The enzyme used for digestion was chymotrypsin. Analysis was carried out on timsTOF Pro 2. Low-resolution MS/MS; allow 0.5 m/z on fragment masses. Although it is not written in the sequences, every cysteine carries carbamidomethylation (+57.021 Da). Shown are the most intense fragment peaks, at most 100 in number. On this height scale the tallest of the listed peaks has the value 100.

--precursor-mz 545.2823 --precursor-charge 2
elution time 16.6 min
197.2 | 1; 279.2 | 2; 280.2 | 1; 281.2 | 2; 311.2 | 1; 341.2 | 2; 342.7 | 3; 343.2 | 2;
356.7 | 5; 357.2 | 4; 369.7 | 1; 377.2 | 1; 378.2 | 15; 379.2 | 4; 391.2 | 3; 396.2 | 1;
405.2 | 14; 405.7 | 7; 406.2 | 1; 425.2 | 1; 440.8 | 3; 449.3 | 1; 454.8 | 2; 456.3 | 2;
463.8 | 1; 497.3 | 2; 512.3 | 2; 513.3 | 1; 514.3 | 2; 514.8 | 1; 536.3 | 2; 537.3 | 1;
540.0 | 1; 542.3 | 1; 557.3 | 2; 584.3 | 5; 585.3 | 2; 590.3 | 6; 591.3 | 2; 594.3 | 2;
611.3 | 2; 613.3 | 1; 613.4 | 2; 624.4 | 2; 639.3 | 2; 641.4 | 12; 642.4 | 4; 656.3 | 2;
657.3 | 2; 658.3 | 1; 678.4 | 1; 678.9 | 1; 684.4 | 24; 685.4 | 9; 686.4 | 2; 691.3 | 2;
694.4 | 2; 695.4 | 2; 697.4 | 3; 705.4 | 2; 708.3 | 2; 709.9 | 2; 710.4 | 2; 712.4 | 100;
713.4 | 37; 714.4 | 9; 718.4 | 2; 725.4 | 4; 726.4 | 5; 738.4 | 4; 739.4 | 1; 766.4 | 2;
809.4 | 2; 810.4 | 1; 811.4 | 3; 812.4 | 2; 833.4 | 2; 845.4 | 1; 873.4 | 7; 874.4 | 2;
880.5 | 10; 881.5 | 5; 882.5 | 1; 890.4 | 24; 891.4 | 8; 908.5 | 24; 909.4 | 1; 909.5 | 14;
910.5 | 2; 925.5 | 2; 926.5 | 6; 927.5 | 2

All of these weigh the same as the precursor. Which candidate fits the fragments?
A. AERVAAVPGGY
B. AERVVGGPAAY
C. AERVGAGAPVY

C. Matched b and y ions: 5 for A, 5 for B and 14 for C.

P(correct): 90%
Assigned peaks: y2 (281.2), b3 (357.2), y3 (378.2), y3 isotope (379.2), b9++ (405.2), b6 (584.3), b6 isotope (585.3), b7 (641.4), b7 isotope (642.4), a8 (684.4), b8 (712.4), b8 isotope (713.4), a10 (880.5), b10-H2O (890.4), b10 (908.5), b10 isotope (909.4)